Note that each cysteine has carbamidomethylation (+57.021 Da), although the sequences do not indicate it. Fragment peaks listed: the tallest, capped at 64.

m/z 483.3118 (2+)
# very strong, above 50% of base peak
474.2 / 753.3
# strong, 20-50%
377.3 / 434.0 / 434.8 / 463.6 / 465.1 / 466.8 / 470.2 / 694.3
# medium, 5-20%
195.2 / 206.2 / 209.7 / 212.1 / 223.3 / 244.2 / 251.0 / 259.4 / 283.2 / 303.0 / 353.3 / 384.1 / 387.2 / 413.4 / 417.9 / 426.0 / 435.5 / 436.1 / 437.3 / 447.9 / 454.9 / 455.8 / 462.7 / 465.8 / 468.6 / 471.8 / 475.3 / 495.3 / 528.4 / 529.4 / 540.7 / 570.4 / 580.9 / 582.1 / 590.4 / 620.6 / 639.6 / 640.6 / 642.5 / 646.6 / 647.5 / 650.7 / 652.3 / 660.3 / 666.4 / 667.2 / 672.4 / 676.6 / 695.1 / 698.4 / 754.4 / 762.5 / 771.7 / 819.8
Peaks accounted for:
y7	753.3
p-18^2	474.2
y7^2	377.3
b4	437.3
y3	303.0
y6	666.4
y7 M+1	754.4
y6 M+1	667.2
b2-18	195.2
Best match: VLSHLLGVK [0.99]
PTMs: none | Monoisotopic mass: 964.6070 Da | Share of listed intensity explained: 29% | Species: Trichococcus patagoniensis | Observed mass: 964.609 Da | Order not fixed by the main ion series: V1-L2, G7-K9

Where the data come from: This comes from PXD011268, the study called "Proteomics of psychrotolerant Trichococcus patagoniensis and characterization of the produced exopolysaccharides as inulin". This one is from Trichococcus patagoniensis. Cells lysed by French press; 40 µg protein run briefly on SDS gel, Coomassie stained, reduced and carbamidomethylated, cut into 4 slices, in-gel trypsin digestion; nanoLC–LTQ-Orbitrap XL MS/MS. Protease: trypsin. Fragmentation: CID. The fragment scans are low resolution (about ±0.5 m/z).